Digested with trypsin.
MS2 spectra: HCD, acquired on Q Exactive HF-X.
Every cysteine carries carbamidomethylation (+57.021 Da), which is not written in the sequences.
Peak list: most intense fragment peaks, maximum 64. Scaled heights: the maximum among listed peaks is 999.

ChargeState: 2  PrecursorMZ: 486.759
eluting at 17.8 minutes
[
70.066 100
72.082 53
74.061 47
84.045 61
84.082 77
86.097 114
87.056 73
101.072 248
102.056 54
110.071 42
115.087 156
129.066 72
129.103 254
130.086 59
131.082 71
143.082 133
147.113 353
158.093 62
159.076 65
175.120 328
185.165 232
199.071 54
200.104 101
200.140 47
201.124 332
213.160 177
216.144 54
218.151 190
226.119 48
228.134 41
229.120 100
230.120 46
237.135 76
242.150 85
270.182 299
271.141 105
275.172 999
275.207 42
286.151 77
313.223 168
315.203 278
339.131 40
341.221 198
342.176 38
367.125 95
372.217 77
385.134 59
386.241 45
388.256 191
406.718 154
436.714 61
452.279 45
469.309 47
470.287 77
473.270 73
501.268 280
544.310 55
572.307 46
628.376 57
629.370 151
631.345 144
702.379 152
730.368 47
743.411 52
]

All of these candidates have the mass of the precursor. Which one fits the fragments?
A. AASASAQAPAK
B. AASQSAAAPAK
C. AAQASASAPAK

Answer: C
Looking at matched b and y ions, we get 6 for A, 6 for B and 11 for C.

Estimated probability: 0.99
Peaks accounted for: 70.066 is Imm-P | 84.045 is Imm-Q-NH3 | 84.082 is Imm-K-NH3 | 101.072 is Imm-Q | 115.087 is a(2)+ | 129.103 is y(1)-H2O+ | 130.086 is y(1)-NH3+ | 143.082 is b(2)+ | 147.113 is y(1)+ | 200.140 is y(2)-H2O+ | 201.124 is y(2)-NH3+ | 218.151 is y(2)+ | 228.134 is y(5)-H2O++ | 271.141 is b(3)+ | 315.203 is y(3)+ | 342.176 is b(4)+ | 386.241 is y(4)+ | 406.718 is y(9)-H2O++ | 473.270 is y(5)+ | 544.310 is y(6)+ | 631.345 is y(7)+ | 702.379 is y(8)+